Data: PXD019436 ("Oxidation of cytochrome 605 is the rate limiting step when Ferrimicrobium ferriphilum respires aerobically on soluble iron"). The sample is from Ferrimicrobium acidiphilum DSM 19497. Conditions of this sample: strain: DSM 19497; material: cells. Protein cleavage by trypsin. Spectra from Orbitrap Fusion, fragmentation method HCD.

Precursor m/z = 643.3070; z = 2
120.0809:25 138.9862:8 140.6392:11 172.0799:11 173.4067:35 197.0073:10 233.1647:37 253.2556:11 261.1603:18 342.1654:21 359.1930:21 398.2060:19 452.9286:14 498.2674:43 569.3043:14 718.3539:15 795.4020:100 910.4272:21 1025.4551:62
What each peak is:
y7 795.4020
y9 1025.4551
y4 498.2674
a2 233.1647
imm F 120.0809
y8 910.4272
y7(2+) 398.2060
b2 261.1603
y5 569.3043
Top hit: FLDDPEAPPER (99%)
Mods: none
Elemental formula: C57H84N14O20
Error: +0.6 ppm
Matched intensity: 68%
Bonds covered: 5 of 10
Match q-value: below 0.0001
Specificity: one end was not made by the enzyme